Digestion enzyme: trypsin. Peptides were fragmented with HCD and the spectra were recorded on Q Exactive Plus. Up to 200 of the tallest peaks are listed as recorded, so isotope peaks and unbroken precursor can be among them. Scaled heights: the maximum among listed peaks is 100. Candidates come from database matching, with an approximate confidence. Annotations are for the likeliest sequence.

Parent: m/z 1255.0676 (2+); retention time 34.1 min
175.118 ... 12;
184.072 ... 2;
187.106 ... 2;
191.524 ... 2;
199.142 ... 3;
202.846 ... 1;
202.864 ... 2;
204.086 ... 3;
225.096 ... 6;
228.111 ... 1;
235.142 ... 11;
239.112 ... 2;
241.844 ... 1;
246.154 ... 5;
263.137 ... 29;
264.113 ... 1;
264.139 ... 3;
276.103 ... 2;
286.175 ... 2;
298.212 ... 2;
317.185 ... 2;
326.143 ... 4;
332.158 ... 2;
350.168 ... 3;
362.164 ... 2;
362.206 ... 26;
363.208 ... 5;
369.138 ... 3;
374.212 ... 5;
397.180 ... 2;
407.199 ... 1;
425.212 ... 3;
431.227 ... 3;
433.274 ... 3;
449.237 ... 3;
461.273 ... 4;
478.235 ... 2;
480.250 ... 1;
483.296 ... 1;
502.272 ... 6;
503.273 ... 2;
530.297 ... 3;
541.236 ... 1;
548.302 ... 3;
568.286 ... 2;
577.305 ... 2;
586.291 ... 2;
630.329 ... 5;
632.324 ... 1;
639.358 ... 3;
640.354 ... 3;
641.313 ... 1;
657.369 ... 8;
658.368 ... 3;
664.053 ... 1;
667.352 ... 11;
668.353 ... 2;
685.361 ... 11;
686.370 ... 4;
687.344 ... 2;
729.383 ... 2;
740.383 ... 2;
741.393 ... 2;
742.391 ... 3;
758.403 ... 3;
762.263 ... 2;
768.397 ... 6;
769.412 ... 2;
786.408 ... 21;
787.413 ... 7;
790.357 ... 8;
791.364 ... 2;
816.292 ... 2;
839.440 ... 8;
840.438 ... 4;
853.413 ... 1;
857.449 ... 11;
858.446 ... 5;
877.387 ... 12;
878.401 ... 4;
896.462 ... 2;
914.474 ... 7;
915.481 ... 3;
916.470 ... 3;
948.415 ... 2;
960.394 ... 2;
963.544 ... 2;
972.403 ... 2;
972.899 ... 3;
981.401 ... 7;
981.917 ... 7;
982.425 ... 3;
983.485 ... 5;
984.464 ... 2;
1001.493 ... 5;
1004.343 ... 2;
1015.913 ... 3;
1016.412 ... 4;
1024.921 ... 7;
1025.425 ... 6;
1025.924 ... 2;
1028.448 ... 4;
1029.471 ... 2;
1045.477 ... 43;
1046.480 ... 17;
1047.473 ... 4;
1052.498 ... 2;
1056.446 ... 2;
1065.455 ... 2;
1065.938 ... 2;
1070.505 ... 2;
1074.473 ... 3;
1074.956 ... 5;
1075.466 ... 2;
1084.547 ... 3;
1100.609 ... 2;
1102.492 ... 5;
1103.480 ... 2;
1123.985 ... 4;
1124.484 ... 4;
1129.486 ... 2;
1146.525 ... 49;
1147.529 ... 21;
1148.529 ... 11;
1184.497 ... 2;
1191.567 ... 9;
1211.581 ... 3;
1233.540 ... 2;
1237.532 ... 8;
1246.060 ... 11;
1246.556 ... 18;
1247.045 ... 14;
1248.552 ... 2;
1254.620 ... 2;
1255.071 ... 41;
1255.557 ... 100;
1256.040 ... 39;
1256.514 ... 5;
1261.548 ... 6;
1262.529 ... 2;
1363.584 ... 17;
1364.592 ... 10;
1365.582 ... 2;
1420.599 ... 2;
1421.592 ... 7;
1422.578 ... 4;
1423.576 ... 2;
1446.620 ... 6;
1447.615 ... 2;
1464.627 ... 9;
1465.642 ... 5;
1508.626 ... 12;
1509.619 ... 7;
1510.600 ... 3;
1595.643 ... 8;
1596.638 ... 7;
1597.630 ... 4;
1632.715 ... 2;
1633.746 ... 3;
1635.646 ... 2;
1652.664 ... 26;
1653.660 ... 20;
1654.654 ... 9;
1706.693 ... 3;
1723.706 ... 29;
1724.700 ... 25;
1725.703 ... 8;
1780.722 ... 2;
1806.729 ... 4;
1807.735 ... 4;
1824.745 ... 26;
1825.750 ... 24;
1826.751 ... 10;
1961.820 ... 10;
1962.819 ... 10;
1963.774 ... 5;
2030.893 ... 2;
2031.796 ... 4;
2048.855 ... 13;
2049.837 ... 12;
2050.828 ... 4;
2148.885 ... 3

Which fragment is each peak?
1146.53  y10
1045.48  y9
263.14  b2
1723.71  y16
1824.75  y17
1652.66  y15
362.21  b3
1724.70  y16 M+1
1825.75  y17 M+1
1147.53  y10 M+1
786.41  b7
1653.66  y15 M+1
1246.56  precursor-H2O++ M+1
1046.48  y9 M+1
1363.58  b13
2048.86  y19
175.12  y1
877.39  y7
1508.63  y13
685.36  b6
857.45  b8
235.14  a2
1246.06  precursor-H2O++
667.35  b6-H2O
1148.53  y10 M+2
1961.82  y18
1364.59  b13 M+1
1826.75  y17 M+2
1962.82  y18 M+1
1464.63  b14
1654.65  y15 M+2
790.36  y6
1595.64  y14
1725.70  y16 M+2
657.37  a6
839.44  b8-H2O
787.41  b7 M+1
981.40  y18++
1421.59  y12
1596.64  y14 M+1
1024.92  y19++
1509.62  y13 M+1
914.47  b9
768.40  b7-H2O
1025.43  y19++ M+1
1261.55  y11
1446.62  b14-H2O
502.27  y4
225.10  SH internal
1465.64  b14 M+1
374.21  y3
246.15  y2
363.21  b3 M+1
858.45  b8 M+1
630.33  y5
983.49  b10-H2O
1001.49  b10
461.27  b4
686.37  b6 M+1
1123.99  y21++
1124.48  y21++ M+1
1806.73  y17-H2O
2031.80  y19-NH3
1016.41  y19-NH3++
840.44  b8-H2O M+1
326.14  SHT internal
1028.45  y9-NH3
1597.63  y14 M+2
1807.74  y17-H2O M+1
530.30  b5-H2O
658.37  a6 M+1
972.90  y18-NH3++
264.14  b2 M+1
915.48  b9 M+1
548.30  b5
1706.69  y16-NH3
425.21  VSHT internal
1015.91  y19-H2O++
199.14  VV internal
503.27  y4 M+1
948.42  y8
239.11  HT internal
1065.94  y20-NH3++
1065.46  y20-H2O++
1447.62  b14-H2O M+1
1635.65  y15-NH3
1129.49  y10-NH3
1248.55  b12
1070.51  b11-H2O
972.40  y18-H2O++
1025.92  y19++ M+2
896.46  b9-H2O
1632.72  b16
298.21  VVV internal
668.35  b6-H2O M+1
187.11  VS internal
286.18  VVS internal
791.36  y6 M+1
397.18  SHTA internal

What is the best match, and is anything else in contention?
* YVVVSHTAGSSC[Carbamidomethyl]N[Deamidated]TPASC[Carbamidomethyl]QQQAR	high, 99%

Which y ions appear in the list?
y1, y2, y3, y4, y5, y6, y7, y8, y9, y10, y11, y12, y13, y14, y15, y16, y17, y18, y19 and y21.

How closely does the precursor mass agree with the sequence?
Compared with the calculated m/z (1255.0634), the error amounts to +3.4 ppm.

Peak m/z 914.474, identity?
Peak m/z 914.474 -> b9: the first 9 residues (YVVVSHTAG), charge 1+.